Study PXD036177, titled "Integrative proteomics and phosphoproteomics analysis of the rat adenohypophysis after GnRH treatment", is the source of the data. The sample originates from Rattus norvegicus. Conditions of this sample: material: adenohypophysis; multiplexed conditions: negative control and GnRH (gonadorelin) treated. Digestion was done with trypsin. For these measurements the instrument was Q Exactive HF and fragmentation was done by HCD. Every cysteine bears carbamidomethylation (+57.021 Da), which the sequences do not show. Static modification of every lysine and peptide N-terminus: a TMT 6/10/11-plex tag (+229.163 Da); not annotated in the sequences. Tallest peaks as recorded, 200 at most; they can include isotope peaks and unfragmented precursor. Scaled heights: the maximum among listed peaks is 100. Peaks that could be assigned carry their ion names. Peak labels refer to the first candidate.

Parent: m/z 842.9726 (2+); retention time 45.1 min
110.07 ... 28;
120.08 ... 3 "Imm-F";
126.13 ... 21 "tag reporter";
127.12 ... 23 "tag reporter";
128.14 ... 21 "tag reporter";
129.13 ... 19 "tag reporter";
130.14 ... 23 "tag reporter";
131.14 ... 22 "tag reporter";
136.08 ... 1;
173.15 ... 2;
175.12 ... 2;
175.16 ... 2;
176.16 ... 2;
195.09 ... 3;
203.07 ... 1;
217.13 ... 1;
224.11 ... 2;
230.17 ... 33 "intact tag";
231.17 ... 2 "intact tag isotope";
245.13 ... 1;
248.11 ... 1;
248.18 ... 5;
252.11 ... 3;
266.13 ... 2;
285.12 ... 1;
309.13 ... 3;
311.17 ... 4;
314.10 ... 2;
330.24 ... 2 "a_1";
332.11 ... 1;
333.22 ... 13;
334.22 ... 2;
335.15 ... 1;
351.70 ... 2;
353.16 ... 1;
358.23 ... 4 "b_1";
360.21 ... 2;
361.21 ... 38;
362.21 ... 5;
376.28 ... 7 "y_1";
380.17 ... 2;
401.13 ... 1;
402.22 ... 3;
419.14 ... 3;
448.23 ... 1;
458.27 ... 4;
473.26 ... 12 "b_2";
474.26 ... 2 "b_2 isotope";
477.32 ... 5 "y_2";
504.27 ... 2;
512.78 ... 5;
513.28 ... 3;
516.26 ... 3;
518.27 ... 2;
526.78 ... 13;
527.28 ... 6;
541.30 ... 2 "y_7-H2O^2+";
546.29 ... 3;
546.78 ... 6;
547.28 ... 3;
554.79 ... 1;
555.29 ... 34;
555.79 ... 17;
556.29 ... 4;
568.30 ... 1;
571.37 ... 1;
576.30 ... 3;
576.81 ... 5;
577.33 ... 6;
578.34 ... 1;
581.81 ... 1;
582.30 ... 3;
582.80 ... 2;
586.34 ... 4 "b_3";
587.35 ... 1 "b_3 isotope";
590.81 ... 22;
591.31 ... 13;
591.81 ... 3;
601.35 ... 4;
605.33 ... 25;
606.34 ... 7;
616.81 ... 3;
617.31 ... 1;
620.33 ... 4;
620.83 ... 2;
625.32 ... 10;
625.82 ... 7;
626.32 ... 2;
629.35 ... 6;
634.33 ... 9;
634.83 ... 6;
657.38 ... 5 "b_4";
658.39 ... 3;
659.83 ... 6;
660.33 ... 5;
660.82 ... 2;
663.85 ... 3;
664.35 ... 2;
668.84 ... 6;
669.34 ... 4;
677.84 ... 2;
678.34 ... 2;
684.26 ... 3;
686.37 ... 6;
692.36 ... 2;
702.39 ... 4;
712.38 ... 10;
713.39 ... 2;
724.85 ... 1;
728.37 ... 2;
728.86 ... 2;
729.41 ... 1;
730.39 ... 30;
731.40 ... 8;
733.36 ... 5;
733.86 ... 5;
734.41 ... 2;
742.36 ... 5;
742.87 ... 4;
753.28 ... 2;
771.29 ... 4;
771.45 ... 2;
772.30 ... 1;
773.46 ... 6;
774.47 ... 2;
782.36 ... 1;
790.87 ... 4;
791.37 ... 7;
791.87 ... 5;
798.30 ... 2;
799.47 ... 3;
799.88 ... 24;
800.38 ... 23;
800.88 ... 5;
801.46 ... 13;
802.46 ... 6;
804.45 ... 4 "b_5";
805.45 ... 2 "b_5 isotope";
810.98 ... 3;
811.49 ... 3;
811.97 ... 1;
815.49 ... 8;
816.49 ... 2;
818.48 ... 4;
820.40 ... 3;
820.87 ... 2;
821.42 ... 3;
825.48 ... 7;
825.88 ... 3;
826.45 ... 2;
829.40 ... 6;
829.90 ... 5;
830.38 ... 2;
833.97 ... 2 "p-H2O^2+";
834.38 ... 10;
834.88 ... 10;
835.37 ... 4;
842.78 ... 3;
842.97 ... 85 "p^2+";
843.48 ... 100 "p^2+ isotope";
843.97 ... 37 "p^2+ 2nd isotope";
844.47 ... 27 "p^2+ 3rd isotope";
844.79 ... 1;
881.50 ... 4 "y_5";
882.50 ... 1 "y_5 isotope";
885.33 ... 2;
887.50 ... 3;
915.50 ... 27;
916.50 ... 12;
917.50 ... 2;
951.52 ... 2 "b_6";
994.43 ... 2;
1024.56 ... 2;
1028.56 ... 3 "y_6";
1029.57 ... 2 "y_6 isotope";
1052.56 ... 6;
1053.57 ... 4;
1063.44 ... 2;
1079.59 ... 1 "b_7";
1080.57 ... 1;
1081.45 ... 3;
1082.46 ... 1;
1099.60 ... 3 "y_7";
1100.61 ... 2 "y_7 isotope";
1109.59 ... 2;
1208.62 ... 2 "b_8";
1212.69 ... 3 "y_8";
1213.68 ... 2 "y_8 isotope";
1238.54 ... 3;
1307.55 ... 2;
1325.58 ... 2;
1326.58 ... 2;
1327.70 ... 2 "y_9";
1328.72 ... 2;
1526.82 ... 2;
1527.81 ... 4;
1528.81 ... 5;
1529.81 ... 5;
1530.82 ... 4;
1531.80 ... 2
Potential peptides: {"QDLAFFQETK": "high"}
Modifications: only the fixed ones
Molecular formula: C72[13C]8H123N15[15N]2O22
Bonds covered: 9 of 9
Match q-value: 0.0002